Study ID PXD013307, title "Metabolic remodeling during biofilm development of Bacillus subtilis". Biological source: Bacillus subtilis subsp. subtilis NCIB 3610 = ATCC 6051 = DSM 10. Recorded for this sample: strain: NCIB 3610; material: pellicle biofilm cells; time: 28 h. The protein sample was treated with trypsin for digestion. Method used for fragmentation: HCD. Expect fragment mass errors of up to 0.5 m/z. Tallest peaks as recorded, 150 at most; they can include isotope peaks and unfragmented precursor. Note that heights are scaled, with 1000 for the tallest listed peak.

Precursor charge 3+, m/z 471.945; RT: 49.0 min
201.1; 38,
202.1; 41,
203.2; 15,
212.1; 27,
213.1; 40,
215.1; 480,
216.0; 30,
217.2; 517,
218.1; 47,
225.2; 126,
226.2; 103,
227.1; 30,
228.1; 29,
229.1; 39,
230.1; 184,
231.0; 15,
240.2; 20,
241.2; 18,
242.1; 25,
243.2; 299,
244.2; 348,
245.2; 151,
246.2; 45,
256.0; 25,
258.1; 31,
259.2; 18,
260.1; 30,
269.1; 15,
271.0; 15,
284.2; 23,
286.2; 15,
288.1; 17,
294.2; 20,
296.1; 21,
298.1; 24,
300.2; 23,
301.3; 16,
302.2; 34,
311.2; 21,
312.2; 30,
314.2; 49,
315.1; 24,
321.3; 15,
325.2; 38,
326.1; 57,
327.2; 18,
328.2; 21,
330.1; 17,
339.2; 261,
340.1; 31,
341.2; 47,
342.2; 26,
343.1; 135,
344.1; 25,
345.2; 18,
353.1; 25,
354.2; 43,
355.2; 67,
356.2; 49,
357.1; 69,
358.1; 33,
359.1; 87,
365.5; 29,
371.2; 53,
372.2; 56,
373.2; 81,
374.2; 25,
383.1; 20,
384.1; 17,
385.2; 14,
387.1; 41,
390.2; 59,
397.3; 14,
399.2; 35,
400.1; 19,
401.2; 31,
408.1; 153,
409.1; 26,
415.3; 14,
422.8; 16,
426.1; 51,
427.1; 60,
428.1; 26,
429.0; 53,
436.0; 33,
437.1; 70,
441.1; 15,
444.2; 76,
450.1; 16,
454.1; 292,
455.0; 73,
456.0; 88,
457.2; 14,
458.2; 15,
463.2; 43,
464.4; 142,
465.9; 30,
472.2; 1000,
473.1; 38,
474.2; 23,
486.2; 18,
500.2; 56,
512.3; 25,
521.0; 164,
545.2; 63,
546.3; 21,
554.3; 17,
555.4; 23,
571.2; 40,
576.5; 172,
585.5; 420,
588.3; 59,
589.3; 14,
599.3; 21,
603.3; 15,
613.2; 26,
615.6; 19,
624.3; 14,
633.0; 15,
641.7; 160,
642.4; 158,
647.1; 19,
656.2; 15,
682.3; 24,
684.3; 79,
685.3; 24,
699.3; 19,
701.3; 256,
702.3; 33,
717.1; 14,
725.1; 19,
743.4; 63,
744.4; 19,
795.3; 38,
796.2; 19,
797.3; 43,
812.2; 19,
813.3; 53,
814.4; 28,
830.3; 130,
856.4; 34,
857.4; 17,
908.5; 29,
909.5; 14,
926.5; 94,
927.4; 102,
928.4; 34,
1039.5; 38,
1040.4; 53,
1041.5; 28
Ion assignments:
217.2: a_2+
244.2: y_2+
339.2: y_3-H2O+
357.1: y_3+
372.2: y_6++
429.0: y_7++
464.4: y_8++
521.0: y_9++
545.2: y_5+
546.3: y_5+ iso1
585.5: y_10++
641.7: y_11++
743.4: y_6+
744.4: y_6+ iso1
926.5: b_8+
927.4: y_8+
928.4: y_8+ iso1
Call: MLELAIK(but)GMLPK
Confidence in the match: high
Modified residues: butyrylation on K7
Theoretical neutral mass: 1412.8135 Da
Backbone bonds with an ion: 10 of 11
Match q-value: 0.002
Precursor neutral mass: 1412.813 Da
Order not shown by the fragments: P11-K12